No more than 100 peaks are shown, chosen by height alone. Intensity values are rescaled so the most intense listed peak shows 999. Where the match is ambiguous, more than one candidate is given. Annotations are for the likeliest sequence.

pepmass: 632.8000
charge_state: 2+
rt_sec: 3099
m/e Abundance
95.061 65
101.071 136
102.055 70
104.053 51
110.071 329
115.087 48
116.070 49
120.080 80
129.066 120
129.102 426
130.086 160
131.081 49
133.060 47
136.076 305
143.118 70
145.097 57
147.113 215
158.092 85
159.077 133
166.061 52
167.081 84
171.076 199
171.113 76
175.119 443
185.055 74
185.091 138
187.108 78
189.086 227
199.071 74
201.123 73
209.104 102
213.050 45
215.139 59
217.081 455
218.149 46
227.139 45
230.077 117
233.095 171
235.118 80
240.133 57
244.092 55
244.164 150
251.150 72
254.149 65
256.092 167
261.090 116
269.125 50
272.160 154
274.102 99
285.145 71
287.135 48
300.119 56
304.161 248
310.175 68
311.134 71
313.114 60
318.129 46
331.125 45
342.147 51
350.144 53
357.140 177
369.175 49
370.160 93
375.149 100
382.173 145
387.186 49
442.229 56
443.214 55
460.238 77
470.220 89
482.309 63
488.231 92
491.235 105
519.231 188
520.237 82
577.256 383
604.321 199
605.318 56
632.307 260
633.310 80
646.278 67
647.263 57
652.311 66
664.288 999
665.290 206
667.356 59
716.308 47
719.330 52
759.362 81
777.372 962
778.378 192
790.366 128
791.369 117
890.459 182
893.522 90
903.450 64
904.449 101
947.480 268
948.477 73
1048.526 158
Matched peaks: y1 (175.12) | y2 (304.16) | y5 (577.26) | y6 (664.29) | y7 (777.37) | y8 (890.46) | y9 (947.48) | y10 (1048.53) | b2 (217.08) | b3 (318.13) | b4 (375.15) | b5 (488.23) | y1-NH3 (158.09) | y2-NH3 (287.14) | y6-H2O (646.28) | y6-NH3 (647.26) | y7-H2O (759.36) | b2-H2O (199.07) | b3-H2O (300.12) | b4-H2O (357.14) | b5-H2O (470.22) | a2 (189.09) | a5 (460.24) | internal-TG-CO (131.08) | internal-GL-CO (143.12) | internal-TG (159.08) | internal-GL (171.11) | internal-LS (201.12) | internal-TGL-H2O (254.15) | internal-DTG-H2O (256.09) | internal-TGL (272.16) | internal-DTG (274.10) | internal-DTGL (387.19) | imm(E) (102.06) | y6 isotope (665.29) | y7 isotope (778.38) | y9 isotope (948.48)
Rank 1: TDTGLLSGSEER [high, 90%]
Precursor mass error: -7.0 ppm | Explained intensity: 52% | From protein: Cytoplasmic dynein 1 heavy chain 1 (DYNC1H1, Q14204) | Location: 1307-1318 | Taxon: Homo sapiens | Stretches of unproven order: T1-D2, G8-E10

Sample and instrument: Organism: Homo sapiens. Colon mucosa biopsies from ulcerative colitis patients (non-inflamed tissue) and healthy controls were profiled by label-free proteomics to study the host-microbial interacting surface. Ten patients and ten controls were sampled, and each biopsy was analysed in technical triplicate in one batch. Conditions of this sample: material: colon mucosa biopsy (sigmoid); clinical group: ulcerative colitis (non-inflamed tissue); method: nanoLC C18, Q Exactive Plus, positive DDA, label-free. Fragmentation = HCD.